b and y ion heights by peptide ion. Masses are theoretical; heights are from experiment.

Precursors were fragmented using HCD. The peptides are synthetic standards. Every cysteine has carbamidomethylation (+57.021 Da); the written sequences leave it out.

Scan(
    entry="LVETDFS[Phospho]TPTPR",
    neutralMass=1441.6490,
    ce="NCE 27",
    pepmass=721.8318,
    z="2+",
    ions=[(175.119,8,"y1"),(213.160,100,"b2"),(272.172,34,"y2"),(342.202,26,"b3"),(443.250,6,"b4"),(470.272,67,"y4"),(551.234,8,"y9^2+"),(558.277,24,"b5"),(571.320,26,"y5"),(615.756,9,"y10^2+"),(665.290,10,"y11^2+"),(738.318,29,"y6"),(885.387,17,"y7"),(1000.414,27,"y8"),(1101.461,59,"y9"),(1230.504,53,"y10")]
)

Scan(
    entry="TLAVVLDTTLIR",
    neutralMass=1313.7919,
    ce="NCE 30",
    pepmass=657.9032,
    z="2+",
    ions=[(175.119,25,"y1"),(215.139,64,"b2"),(286.176,82,"b3"),(288.203,11,"y2"),(385.245,40,"b4"),(484.313,9,"b5"),(502.335,5,"y4"),(603.382,27,"y5"),(718.409,45,"y6"),(813.472,5,"b8"),(831.493,82,"y7"),(930.562,100,"y8"),(1029.630,31,"y9"),(1100.667,58,"y10")]
)

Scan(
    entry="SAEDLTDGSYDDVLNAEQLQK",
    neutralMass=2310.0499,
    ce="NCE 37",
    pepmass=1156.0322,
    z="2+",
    ions=[(147.113,21,"y1"),(159.076,100,"b2"),(275.171,33,"y2"),(288.119,40,"b3"),(388.255,45,"y3"),(403.146,84,"b4"),(516.230,14,"b5"),(516.314,37,"y4"),(645.357,35,"y5"),(716.394,43,"y6"),(830.437,53,"y7"),(943.521,38,"y8"),(1042.589,11,"y9"),(1157.616,13,"y10"),(1272.643,19,"y11"),(1435.706,11,"y12")]
)